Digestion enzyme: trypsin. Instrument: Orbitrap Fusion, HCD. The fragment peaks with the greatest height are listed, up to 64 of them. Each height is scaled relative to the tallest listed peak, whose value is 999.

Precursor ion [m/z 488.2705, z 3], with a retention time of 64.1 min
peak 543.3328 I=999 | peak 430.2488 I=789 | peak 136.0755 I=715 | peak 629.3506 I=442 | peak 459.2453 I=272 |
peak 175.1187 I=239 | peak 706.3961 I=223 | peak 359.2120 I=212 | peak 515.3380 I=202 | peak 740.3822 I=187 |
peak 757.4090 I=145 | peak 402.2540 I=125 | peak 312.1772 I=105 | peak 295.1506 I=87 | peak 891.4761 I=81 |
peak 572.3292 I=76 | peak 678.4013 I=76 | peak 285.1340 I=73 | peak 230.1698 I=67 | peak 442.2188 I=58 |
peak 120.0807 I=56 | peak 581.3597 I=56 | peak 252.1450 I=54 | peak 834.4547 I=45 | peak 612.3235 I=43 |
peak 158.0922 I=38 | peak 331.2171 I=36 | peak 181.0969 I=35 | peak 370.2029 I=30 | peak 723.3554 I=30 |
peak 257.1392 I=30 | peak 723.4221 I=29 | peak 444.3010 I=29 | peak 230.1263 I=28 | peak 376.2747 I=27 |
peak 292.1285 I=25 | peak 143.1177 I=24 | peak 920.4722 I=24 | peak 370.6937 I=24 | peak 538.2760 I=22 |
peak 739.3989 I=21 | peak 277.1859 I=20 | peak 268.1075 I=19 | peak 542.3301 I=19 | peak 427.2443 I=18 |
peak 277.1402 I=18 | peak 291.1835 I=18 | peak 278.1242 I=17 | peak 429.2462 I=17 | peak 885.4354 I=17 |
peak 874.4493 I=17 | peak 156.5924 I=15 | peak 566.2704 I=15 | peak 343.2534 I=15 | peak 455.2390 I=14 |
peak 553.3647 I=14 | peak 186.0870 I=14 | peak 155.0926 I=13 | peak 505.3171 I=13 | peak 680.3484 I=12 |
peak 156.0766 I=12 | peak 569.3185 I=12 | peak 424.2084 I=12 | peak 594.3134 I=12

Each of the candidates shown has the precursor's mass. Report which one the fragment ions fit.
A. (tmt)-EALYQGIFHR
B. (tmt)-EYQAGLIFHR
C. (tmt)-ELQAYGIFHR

It's A: (tmt)-EALYQGIFHR. Number of matched b and y ions: 15 for A, 8 for B and 10 for C.

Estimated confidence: near certain
Labelled peaks: [(120.08, "Imm-F"), (136.08, "Imm-Y"), (156.59, "y2++"), (158.09, "y1-NH3"), (175.12, "y1"), (186.09, "int. QG"), (230.13, "y3++"), (230.17, "whole tag"), (257.14, "int. FH-CO"), (285.13, "int. FH"), (292.13, "int. YQ"), (295.15, "y2-NH3"), (312.18, "y2"), (331.22, "a1"), (359.21, "b1"), (370.69, "y6-NH3++"), (402.25, "a2"), (430.25, "b2"), (442.22, "y3-NH3"), (455.24, "int. GIFH"), (459.25, "y3"), (515.34, "a3"), (543.33, "b3"), (572.33, "y4"), (612.32, "y5-NH3"), (629.35, "y5"), (678.40, "a4"), (706.40, "b4"), (740.38, "y6-NH3"), (757.41, "y6"), (834.45, "b5"), (874.45, "b6-NH3"), (891.48, "b6"), (920.47, "y7")]